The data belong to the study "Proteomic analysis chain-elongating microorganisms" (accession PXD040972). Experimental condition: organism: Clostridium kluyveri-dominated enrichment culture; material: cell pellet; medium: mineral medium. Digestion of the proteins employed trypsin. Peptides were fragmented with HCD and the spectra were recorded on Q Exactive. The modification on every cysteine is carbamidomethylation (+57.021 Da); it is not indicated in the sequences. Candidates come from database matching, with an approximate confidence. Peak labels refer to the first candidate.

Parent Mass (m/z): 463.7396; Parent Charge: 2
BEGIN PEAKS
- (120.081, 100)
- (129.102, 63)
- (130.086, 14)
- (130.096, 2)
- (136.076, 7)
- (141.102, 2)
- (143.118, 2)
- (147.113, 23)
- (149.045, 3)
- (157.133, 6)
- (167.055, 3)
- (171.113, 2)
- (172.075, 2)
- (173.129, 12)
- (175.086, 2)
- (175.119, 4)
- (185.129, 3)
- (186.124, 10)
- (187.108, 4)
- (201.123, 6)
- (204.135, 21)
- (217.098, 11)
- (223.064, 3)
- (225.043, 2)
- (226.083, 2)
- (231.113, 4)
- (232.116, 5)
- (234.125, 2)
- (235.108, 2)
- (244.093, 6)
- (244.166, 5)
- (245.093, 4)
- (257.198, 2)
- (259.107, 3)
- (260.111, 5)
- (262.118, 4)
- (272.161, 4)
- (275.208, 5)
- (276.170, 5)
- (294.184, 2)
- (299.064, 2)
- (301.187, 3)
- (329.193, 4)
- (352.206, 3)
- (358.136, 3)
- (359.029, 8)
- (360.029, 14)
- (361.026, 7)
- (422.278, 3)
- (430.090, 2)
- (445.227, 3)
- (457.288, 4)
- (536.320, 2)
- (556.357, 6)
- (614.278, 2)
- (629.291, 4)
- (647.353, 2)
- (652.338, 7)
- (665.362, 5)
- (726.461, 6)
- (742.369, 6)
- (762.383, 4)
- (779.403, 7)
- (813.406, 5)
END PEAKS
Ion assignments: 147.113 (y1), 275.208 (y2), 422.278 (y3), 536.320 (y4), 665.362 (y5), 779.403 (y6), 262.118 (b2), 129.102 (y1-H2O), 130.086 (y1-NH3), 257.198 (y2-H2O), 647.353 (y5-H2O), 762.383 (y6-NH3), 245.093 (b2-NH3), 234.125 (a2), 358.136 (internal NEN), 120.081 (immonium F)
Plausible peptides:
1) FNENFKK, confident
PTMs: none | Bonds covered: 6 of 6 | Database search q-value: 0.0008 | Observed mass: 925.465 Da